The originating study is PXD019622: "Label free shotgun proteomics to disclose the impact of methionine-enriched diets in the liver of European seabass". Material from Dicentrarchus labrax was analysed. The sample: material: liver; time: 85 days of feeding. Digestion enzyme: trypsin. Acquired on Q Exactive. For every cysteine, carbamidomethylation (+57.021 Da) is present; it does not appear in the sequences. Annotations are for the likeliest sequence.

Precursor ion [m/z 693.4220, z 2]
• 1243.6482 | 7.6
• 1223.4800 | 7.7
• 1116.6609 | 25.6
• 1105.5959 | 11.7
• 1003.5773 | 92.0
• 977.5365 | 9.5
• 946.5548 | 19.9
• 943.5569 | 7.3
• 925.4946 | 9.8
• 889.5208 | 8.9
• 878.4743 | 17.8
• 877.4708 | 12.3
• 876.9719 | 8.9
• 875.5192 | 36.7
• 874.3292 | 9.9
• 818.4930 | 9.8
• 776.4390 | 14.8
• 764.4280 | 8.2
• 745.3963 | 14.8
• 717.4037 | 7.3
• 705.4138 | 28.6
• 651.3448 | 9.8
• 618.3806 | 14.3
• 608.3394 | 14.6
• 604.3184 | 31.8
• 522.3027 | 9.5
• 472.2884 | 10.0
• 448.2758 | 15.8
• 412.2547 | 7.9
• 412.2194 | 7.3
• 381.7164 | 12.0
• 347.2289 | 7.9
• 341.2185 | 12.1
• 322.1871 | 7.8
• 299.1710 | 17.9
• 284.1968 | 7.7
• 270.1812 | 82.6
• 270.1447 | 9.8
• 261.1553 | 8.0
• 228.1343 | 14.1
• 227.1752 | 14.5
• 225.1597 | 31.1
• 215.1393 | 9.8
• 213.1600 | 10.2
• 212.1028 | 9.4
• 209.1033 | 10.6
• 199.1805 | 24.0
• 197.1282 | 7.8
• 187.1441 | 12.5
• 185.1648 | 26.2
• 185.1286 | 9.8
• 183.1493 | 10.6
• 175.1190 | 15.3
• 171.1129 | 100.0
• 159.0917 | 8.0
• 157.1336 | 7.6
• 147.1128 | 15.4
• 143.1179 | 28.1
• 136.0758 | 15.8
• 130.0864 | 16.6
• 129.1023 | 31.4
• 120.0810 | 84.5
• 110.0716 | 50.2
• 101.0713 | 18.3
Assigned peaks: 147.1128 [y1]; 347.2289 [y3]; 448.2758 [y4]; 618.3806 [y6]; 705.4138 [y7]; 818.4930 [y8]; 875.5192 [y9]; 946.5548 [y10]; 1003.5773 [y11]; 1116.6609 [y12]; 171.1129 [b2]; 270.1812 [b3]; 129.1023 [y1-H2O]; 130.0864 [y1-NH3]; 143.1179 [a2]; 284.1968 [internal AVI]; 299.1710 [internal IGAG]; 341.2185 [internal AVIG]
Assignment: VAVIGAGISGLTSIK (near certain, 99%)
Mods: none | Chemical formula: C62H112N16O19 | Calculated mass: 1384.8290 Da | Matched intensity: 45% | Bond coverage: 11 of 14 | Protein: Flavin-containing monooxygenase (LOC127350579, A0A8C4DPE2) | Protein's organism: Dicentrarchus labrax | Measured neutral mass: 1384.829 Da | Order not fixed by the main ion series: V1-A2, G10-L11, S13-I14
Probably mixed in: IIPPGSGIVHQVNLEYLAR, charge 3, m/z 692.72; its peaks: 175.1190 [y1]; 227.1752 [b2]; 522.3027 [y4]; 651.3448 [y5]; 764.4280 [y6]; 878.4743 [y7]; 977.5365 [y8]; 1105.5959 [y9]